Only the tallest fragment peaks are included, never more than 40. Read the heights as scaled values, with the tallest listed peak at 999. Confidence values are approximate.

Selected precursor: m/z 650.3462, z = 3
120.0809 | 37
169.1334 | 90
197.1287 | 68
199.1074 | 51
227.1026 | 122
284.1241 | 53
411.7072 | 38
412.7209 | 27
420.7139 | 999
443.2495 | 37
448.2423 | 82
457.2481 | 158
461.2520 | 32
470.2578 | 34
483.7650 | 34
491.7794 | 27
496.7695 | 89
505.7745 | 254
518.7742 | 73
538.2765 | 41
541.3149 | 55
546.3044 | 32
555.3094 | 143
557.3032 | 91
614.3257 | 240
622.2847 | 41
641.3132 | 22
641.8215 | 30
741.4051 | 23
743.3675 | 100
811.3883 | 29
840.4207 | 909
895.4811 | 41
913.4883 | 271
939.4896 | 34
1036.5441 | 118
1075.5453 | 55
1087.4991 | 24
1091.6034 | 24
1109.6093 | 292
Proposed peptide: KHSQLFTAPVPEGPTSPR - 0.90
Molecular formula: C87H137N25O26 | Calculated monoisotopic mass: 1948.0167 Da | Mass error: +0.1 ppm | Share of listed intensity explained: 91% | Backbone bonds with an ion: 7 of 17 | Precursor neutral mass: 1948.017 Da | Order taken from the database: K1-F6, T7-A8, P14-R18
Ion assignments:
| m/z | ion |
|---|---|
| 420.71 | y8²⁺ |
| 840.42 | y8 |
| 1109.61 | b10 |
| 913.49 | b8 |
| 505.77 | b9²⁺ |
| 614.33 | y6 |
| 457.25 | b8²⁺ |
| 555.31 | b10²⁺ |
| 227.10 | int. PE |
| 1036.54 | y10 |
| 743.37 | y7 |
| 557.30 | y5 |
| 169.13 | int. PV-CO |
| 496.77 | b9-H2O²⁺ |
| 448.24 | b8-H2O²⁺ |
| 518.77 | y10²⁺ |
| 197.13 | int. PV |
| 284.12 | int. PEG |
| 199.11 | int. PT |
| 895.48 | b8-H2O |
| 411.71 | y8-H2O²⁺ |
| 120.08 | Imm-F |
| 939.49 | y9 |
| 546.30 | b10-H2O²⁺ |
| 412.72 | b7-H2O²⁺ |
| 1091.60 | b10-H2O |
| 741.41 | b6 |

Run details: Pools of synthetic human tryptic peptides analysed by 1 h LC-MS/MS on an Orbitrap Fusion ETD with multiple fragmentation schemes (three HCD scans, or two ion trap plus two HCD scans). Sample conditions: run type: standard. Fragmentation method: HCD. No biological sample was used; the peptides were synthesised.